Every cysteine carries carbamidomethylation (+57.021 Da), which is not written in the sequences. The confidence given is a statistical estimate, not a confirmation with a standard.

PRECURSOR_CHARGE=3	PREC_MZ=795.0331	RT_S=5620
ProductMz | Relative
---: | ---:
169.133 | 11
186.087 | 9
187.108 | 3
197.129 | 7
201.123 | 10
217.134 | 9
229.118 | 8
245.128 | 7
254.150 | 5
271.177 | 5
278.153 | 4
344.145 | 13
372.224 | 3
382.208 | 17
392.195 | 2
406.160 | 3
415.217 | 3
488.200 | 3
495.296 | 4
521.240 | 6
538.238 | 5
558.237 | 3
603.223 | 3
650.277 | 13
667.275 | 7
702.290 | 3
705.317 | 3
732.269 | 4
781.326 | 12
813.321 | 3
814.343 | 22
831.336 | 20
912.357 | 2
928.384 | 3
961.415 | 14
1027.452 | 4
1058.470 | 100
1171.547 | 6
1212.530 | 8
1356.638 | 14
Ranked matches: {"VEDVDSGEPVGQLPFFEEMMK": "99%"}
Modifications: none
Chemical formula: C105H159N23O36S2
Precursor error: +0.6 ppm
Matched intensity: 88%
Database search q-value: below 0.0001
From protein: Aminoglycoside phosphotransferase domain-containing protein (SMACR_00446, A0A8S8ZSL1)
Protein's organism: Sordaria macrospora
Neutral mass: 2382.077 Da
Assigned peaks:
mz,ion
278.153,y2+
538.238,y4+
667.275,y5+
814.343,y6+
961.415,y7+
1058.470,y8+
1171.547,y9+
1356.638,y11+
229.118,b2+
344.145,b3+
558.237,b5+
702.290,b7+
831.336,b8+
928.384,b9+
1027.452,b10+
1212.530,b12+
813.321,b8-H2O+
201.123,a2+
169.133,PV-CO internal
186.087,GQ internal
197.129,PV internal
217.134,PF-CO internal
245.128,PF internal
254.150,PVG internal
382.208,PVGQ internal
392.195,PFF internal
406.160,FEE internal
521.240,PFFE internal
650.277,PFFEE internal

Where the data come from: The sample was prepared from Sordaria macrospora. Conditions of this sample: strain: R19027 (wild type); genotype: wild type; genome: PRJNA391581; material: mycelium; time: 7 days; medium: BMM liquid medium; method: trypsin digestion, pH 8. Peptides were generated by digestion with trypsin.